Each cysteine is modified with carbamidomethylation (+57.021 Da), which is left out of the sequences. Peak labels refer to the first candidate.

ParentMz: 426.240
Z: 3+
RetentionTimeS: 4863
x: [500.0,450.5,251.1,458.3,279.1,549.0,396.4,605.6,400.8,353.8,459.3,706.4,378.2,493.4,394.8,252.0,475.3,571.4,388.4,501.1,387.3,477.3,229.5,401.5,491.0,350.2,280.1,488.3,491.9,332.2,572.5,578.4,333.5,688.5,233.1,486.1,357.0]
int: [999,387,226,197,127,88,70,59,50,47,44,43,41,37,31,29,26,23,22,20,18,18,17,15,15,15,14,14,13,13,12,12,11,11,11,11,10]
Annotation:
a2+	251.1
b2+	279.1
b6++	353.8
b3+	378.2
y6++	400.8
y7++	450.5
y3+	458.3
y8++	500.0
y4+	571.4
b6+	706.4
Sequence: DYVVTKIPRW
Reliability: almost certain
Modified residues: none | Explained intensity: 77% | From protein: Carbamoyl phosphate synthase arginine-specific large chain, mitochondrial (arg4, O94313) | Location: 428-437 | Protein's organism: Schizosaccharomyces pombe | Observed mass: 1275.698 Da

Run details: The analysed material came from Schizosaccharomyces pombe OY26. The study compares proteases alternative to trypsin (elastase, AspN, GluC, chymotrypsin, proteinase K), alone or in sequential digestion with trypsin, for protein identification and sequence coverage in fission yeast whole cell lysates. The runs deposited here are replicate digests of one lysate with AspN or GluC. Sample details: strain: oy26; material: whole cell lysate; extract: in-gel digest with AspN. The peptides result from digestion with Asp-N. Fragmentation: CID; instrument: LTQ Orbitrap Elite. The fragment scans are low resolution (about ±0.5 m/z).